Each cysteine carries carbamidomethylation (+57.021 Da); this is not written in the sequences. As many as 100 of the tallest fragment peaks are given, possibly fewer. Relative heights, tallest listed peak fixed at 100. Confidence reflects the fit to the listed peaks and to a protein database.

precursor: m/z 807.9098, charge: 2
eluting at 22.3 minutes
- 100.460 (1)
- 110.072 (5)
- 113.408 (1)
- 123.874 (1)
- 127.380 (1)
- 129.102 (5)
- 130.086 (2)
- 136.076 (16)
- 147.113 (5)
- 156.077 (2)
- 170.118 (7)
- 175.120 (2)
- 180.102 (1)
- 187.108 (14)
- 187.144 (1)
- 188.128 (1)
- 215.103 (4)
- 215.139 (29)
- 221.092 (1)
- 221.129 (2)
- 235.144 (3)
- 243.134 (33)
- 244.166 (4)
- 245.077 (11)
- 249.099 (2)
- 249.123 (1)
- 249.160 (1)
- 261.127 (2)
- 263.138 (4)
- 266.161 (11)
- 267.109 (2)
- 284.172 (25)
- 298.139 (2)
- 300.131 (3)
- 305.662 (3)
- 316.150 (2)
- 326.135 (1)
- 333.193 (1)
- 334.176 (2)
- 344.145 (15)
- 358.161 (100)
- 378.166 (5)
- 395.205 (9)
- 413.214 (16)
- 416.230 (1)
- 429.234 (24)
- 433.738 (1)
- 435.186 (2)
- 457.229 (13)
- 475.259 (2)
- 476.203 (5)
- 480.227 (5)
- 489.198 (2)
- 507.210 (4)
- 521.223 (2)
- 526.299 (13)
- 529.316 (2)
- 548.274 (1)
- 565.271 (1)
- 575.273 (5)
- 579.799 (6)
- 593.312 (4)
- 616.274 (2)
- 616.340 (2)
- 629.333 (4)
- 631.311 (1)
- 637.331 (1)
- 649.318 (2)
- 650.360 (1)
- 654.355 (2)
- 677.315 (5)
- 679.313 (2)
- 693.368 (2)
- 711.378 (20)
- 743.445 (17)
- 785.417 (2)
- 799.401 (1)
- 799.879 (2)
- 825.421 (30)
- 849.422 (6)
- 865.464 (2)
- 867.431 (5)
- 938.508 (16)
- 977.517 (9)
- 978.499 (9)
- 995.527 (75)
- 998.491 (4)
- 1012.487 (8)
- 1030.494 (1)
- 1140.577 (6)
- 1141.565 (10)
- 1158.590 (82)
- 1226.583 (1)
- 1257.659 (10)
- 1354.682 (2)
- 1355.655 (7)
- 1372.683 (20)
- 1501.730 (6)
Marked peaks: y1 +K = 147.113; y2 +H = 284.172; y3 +E = 413.214; y4 +I = 526.299; y5 +Q = 654.355; y6 +G = 711.378; y7 +N = 825.421; y8 +L = 938.508; y9 +G = 995.527; y10 +Y = 1158.590; y10²⁺ = 579.799; y11 +V = 1257.659; y11²⁺ = 629.333; y12 +D = 1372.683; y13 +E = 1501.730; b2 +IE = 243.134; b3 +D = 358.161; b4 +V = 457.229; b6 +YG = 677.315; y1-H2O = 129.102; y1-NH3 = 130.086; y2-H2O = 266.161; y3-H2O = 395.205; y5-NH3 = 637.331; y6-H2O = 693.368; y9-H2O = 977.517; y9-NH3 = 978.499; y10-H2O = 1140.577; y10-NH3 = 1141.565; y12-H2O = 1354.682; y12-NH3 = 1355.655; a2 = 215.139; a4 = 429.234; a6 = 649.318; precursor-NH3²⁺ = 799.401; int(DV-CO) = 187.108; int(DV) = 215.103; int(YG) = 221.092; int(VY-CO) = 235.144; int(ED) = 245.077; int(EH-H2O) = 249.099; int(VY) = 263.138; int(EH) = 267.109; int(NGQ) = 300.131; int(EDV-H2O) = 326.135; int(YGL) = 334.176; int(EDV) = 344.145; int(DVY) = 378.166; int(DVYG) = 435.186; int(EDVY) = 507.210; immonium H = 110.072; immonium Y = 136.076
Sequence: IEDVYGLNGQIEHK (99%)
Modifications: none | Chemical formula: C71H111N19O24 | Calculated mass: 1613.8049 Da | Matched intensity: 85% | Cleavages seen: 13 of 13 | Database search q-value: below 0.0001 | Source protein: Lipid droplet-associated hydrolase (Ldah, Q8BVA5) | Location: 107-120 | Protein's organism: Mus musculus | Neutral mass: 1613.805 Da | Stretches of unproven order: none

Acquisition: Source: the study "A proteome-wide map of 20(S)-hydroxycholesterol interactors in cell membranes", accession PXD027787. The sample material stems from Mus musculus. The sample: strain: NIH3T3; material: cell lysate; extract: biotinylated 20(S)-hydroxycholesterol probe pulldown. Peptides were produced with trypsin as the protease. Fragmentation: HCD.